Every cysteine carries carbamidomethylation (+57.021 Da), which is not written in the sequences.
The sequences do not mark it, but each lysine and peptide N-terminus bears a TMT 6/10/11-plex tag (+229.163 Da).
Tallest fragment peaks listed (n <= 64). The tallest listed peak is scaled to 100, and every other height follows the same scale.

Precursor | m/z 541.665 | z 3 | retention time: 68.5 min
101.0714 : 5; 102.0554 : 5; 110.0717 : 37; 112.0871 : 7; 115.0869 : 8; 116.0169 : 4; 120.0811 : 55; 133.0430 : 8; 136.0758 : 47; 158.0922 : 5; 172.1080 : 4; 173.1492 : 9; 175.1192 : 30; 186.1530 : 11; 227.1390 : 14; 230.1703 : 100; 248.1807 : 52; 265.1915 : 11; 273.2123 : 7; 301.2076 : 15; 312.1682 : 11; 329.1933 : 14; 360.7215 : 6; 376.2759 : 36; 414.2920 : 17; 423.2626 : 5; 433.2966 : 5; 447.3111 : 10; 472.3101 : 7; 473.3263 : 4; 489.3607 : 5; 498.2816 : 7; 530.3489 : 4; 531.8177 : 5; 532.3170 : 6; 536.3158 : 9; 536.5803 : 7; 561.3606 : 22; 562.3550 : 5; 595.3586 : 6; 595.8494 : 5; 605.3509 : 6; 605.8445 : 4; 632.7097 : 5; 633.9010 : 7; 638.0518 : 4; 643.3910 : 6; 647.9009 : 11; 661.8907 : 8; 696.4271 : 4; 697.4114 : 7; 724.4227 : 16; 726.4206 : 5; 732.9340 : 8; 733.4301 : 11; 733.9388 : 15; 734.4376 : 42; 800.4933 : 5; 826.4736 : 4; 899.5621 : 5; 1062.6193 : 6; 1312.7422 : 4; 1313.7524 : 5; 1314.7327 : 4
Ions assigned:
230.1703,cleaved tag
120.0811,Imm-F
136.0758,Imm-Y
734.4376,internal YVNK
175.1192,y(1)
561.3606,b(3)
414.2920,b(2)
724.4227,b(4)
301.2076,b(1)
329.1933,y(3)
647.9009,b(7)++
312.1682,y(3)-NH3
661.8907,y(9)++
273.2123,a(1)
112.0871,Imm-R-NH3
605.3509,y(8)++
1062.6193,y(7)
532.3170,y(7)++ isotope
158.0922,y(1)-NH3
800.4933,y(5)
899.5621,y(6)
531.8177,y(7)++
696.4271,b(8)++
Proposed peptide: ALFYVNKPGR (99%)
Modified residues: only the fixed ones
Formula: C71[13C]8H125N17[15N]2O17
Explained intensity: 54%
Protein match: Histidine-rich glycoprotein (FETUB, A0A8C0NY37)
Species: Canis lupus
Precursor neutral mass: 1621.973 Da
Order not shown by the fragments: N6-K7

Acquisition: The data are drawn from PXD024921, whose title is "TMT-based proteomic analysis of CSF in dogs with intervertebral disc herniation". The sample was obtained from Canis lupus familiaris. Recorded for this sample: material: cerebrospinal fluid; multiplexed groups: intervertebral disc herniation and healthy control, with pooled internal standard. The digesting enzyme was trypsin. Measurements were performed with Q Exactive Plus as the instrument.